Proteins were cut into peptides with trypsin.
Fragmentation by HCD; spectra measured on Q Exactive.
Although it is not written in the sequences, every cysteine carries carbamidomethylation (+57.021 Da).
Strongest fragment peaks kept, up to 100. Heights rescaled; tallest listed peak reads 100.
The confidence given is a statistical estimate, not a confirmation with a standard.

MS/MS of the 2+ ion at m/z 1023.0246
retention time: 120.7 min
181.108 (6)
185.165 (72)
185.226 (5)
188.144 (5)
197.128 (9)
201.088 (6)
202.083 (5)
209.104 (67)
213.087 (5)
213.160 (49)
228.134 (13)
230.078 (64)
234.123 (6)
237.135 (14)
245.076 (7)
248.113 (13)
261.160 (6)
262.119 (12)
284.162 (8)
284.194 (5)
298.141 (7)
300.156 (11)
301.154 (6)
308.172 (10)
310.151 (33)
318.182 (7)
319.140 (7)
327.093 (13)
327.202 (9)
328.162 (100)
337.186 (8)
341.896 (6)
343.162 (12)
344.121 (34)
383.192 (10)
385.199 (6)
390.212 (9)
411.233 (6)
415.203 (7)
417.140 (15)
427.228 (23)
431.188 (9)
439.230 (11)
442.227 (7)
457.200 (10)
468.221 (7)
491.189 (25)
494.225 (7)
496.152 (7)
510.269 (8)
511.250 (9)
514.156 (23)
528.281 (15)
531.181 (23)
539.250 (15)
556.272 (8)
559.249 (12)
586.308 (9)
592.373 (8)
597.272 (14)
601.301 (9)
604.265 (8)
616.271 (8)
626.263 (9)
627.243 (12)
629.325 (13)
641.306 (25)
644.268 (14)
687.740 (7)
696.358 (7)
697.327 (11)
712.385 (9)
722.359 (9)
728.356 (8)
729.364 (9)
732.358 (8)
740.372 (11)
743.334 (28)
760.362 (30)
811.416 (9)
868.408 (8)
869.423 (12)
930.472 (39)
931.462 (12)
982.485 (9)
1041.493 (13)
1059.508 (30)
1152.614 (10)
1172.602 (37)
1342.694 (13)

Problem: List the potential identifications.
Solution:
1. VINDNFGIIEGLMTTVHAT, high

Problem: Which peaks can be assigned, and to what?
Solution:
y3 328.162
y4 427.228
y5 528.281
y6 629.325
y9 930.472
y10 1059.508
y13 1342.694
b2 213.160
b3 327.202
b4 442.227
b5 556.272
b7 760.362
b11 1172.602
y3-H2O 310.151
y5-H2O 510.269
y10-H2O 1041.493
b5-NH3 539.250
b7-NH3 743.334
a2 185.165
int. GII 284.194
int. IEG 300.156
int. VHA 308.172
int. FGI 318.182
int. NFG 319.140
int. IND 343.162
int. NDN 344.121
int. TTVH 439.230
int. INDN 457.200
int. NDNF 491.189